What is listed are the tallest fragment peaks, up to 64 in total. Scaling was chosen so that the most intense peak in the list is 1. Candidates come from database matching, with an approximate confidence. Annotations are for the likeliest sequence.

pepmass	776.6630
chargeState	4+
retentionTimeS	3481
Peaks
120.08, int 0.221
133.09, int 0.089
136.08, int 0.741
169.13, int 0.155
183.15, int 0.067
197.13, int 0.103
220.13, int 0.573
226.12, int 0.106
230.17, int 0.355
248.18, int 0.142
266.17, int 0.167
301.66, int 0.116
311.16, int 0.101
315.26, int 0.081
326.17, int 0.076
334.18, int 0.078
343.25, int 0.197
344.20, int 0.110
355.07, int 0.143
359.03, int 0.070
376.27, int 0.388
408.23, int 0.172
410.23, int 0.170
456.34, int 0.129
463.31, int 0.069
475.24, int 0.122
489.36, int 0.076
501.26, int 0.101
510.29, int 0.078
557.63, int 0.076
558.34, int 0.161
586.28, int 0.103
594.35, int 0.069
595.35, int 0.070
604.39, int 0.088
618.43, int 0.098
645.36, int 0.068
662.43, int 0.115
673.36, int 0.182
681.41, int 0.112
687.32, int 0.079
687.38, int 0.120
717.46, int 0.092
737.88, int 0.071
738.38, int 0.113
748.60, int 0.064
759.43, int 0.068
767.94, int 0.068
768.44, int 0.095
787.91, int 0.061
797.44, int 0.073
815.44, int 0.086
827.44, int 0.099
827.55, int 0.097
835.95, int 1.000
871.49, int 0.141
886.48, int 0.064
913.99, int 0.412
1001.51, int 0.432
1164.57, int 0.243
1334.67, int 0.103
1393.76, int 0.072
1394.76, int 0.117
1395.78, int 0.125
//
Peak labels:
* 475.24 = y3 +HYR
* 687.32 = y5 +PD
* 673.36 = y9++
* 737.88 = y10++ +E
* 835.95 = y12++ +PV
* 557.63 = y12+++
* 913.99 = y14++ +GV
* 343.25 = b1 +(tmt)-L
* 558.34 = b3 +SQ
* 687.38 = b4 +E
* 815.44 = b5 +Q
* 886.48 = b6 +A
* 1001.51 = b7 +D
* 1164.57 = b8 +Y
* 1334.67 = b10 +IG
* 827.44 = y12-NH3++
* 797.44 = b5-H2O
* 315.26 = a1
* 169.13 = internal VP-CO
* 197.13 = internal VP
* 326.17 = internal PVE
* 334.18 = internal YIG
* 120.08 = F immonium
* 136.08 = Y immonium
* 230.17 = whole tag
* 738.38 = y10++ isotope
Best match: (tmt)-LSQEQADYIGVPVEGPFK(tmt)PDHYR (prob. 0.99)
Molecular formula: C136[13C]8H217N33[15N]2O41; Precursor error: +1.6 ppm; Intensity explained: 54%; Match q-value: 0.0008; From protein: Adenosylhomocysteinase (ahcY, A0A6P1ZNC1); Protein positions: 454-476; Observed mass: 3102.623 Da; Residues whose order the peaks leave open: S2-Q3, P12-V13, G15-K18, P19-D20, H21-R23

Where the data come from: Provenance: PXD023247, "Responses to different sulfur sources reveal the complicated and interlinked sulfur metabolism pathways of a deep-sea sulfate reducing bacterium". The origin of the sample is Oceanidesulfovibrio marinus. The sample: run type: fraction series; strain: CS1; material: cells. The sample was digested using trypsin. Measured on Q Exactive Plus (HCD).